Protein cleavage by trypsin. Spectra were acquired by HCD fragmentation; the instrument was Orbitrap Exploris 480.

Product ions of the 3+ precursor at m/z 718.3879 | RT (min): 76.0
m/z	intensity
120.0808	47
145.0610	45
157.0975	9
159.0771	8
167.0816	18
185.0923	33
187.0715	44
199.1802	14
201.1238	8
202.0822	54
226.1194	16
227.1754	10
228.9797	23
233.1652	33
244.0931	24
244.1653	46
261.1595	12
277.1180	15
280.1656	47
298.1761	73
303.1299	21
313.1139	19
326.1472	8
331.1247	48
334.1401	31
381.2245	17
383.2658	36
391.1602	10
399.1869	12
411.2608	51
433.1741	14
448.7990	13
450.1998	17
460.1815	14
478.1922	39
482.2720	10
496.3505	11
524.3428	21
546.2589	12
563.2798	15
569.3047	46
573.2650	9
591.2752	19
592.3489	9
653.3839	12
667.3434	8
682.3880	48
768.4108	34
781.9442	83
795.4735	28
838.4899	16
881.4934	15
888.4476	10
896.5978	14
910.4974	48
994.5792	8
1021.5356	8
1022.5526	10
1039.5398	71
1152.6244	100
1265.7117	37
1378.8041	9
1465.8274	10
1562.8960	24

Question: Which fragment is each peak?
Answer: {"244.1653": "y(2) +PK", "381.2245": "y(3) +H", "482.2720": "y(4) +T", "569.3047": "y(5) +S", "682.3880": "y(6) +I", "795.4735": "y(7) +I", "910.4974": "y(8) +D", "1039.5398": "y(9) +E", "1152.6244": "y(10) +L", "1265.7117": "y(11) +I", "1378.8041": "y(12) +L", "1465.8274": "y(13) +S", "781.9442": "y(14)++ +P", "838.4899": "y(15)++ +I", "145.0610": "b(2) +SG", "202.0822": "b(3) +G", "331.1247": "b(4) +E", "478.1922": "b(5) +F", "591.2752": "b(6) +I", "888.4476": "b(9) +PSL", "1021.5356": "y(9)-H2O", "313.1139": "b(4)-H2O", "460.1815": "b(5)-H2O", "573.2650": "b(6)-H2O", "303.1299": "a(4)", "450.1998": "a(5)", "563.2798": "a(6)", "157.0975": "int. PS-CO", "159.0771": "int. GE-CO", "167.0816": "int. PS-H2O", "185.0923": "int. PS", "187.0715": "int. GE", "199.1802": "int. LI-CO", "201.1238": "int. SL", "227.1754": "int. LI", "233.1652": "int. FI-CO", "244.0931": "int. GGE", "261.1595": "int. FI", "277.1180": "int. EF", "280.1656": "int. IPS-H2O", "298.1761": "int. IPS", "326.1472": "int. STH", "334.1401": "int. GEF", "391.1602": "int. GGEF", "411.2608": "int. IPSL", "524.3428": "int. PSLIL", "653.3839": "int. PSLILE", "120.0808": "imm. F"}

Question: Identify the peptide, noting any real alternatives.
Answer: SGGEFIPSLILEDIISTHPK
Certainty: very high, 99%

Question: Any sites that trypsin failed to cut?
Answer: No.